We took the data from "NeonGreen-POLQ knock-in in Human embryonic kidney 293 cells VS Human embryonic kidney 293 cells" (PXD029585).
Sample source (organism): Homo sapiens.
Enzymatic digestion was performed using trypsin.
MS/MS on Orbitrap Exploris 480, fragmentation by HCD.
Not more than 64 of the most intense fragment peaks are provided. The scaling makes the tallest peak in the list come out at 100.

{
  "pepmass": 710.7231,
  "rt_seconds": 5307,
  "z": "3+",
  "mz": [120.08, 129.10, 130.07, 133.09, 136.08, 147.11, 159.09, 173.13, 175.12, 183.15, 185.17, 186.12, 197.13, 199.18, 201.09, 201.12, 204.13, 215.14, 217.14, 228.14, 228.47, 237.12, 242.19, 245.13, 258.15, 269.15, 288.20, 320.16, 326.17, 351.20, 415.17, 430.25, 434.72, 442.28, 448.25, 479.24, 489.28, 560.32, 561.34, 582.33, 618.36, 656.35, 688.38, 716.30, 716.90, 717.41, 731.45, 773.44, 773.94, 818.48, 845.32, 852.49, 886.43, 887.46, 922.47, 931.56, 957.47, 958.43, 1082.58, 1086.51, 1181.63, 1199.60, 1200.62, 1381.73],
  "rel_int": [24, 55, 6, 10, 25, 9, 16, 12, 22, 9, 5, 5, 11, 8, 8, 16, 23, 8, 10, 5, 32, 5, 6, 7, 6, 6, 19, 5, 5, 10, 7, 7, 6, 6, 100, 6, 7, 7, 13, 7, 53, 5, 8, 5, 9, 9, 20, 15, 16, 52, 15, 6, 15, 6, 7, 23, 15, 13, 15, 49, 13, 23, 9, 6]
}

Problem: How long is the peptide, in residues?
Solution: 20 amino acid residues.

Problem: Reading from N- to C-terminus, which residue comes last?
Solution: Lysine, i.e. K.

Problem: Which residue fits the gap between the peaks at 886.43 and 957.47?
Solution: The gap amounts to 71.04; the matching residue is alanine (A) at residue mass 71.04.

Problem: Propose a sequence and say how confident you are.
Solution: KIPCDVTEAEIISLGLPFGK (almost certain, 99%)

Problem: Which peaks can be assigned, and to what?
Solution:
- 120.08: Imm-F
- 129.10: y1-H2O
- 147.11: y1
- 173.13: internal VT-CO
- 186.12: y2-H2O
- 201.09: internal EA
- 201.12: internal VT
- 204.13: y2
- 217.14: internal PF-CO
- 242.19: b2
- 245.13: internal PF
- 258.15: internal SLG
- 320.16: b6-NH3^2
- 351.20: y3
- 415.17: internal PCDV
- 430.25: y4-H2O
- 434.72: b8-H2O^2
- 448.25: y4
- 479.24: b9^2
- 561.34: y5
- 618.36: y6
- 656.35: b6
- 731.45: y7
- 818.48: y8
- 886.43: b8
- 887.46: y17-H2O^2
- 931.56: y9
- 957.47: b9
- 1086.51: b10
- 1199.60: b11